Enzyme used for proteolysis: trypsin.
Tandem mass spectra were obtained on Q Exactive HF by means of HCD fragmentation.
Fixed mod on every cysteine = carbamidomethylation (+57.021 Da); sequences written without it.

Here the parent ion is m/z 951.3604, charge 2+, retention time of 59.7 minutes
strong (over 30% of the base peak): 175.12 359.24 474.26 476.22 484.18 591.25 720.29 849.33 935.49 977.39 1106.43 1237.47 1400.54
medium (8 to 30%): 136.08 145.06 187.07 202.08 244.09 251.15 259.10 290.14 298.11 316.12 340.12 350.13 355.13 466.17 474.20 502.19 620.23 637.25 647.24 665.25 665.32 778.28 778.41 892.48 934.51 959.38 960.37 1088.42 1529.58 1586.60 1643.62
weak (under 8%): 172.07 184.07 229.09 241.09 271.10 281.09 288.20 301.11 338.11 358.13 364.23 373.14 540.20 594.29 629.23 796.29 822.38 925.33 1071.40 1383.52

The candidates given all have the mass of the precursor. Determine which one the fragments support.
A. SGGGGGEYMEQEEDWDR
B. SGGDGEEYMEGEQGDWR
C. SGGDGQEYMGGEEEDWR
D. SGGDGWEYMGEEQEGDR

Answer A: SGGGGGEYMEQEEDWDR. A count of matched b and y ions gives 22 for A, 4 for B, 8 for C and 4 for D.

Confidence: very strong
Fragment assignments: 1237.47 [y9] | 1106.43 [y8] | 1400.54 [y10] | 175.12 [y1] | 476.22 [y3] | 977.39 [y7] | 849.33 [y6] | 484.18 [b7-H2O] | 720.29 [y5] | 591.25 [y4] | 502.19 [b7] | 355.13 [b6-H2O] | 647.24 [b8-H2O] | 1088.42 [y8-H2O] | 960.37 [y7-NH3] | 1586.60 [y12] | 290.14 [y2] | 665.25 [b8] | 1529.58 [y11] | 136.08 [immonium Y] | 298.11 [b5-H2O] | 187.07 [GE internal] | 959.38 [y7-H2O] | 244.09 [GGE internal] | 145.06 [b2] | 1643.62 [y13] | 202.08 [b3] | 316.12 [b5] | 637.25 [a8] | 350.13 [GEY internal] | 778.28 [b9-H2O] | 259.10 [b4] | 184.07 [b3-H2O] | 229.09 [GGGG internal] | 373.14 [b6] | 301.11 [GGGE internal] | 241.09 [b4-H2O] | 172.07 [GGG internal] | 796.29 [b9] | 925.33 [b10] | 1383.52 [y10-NH3]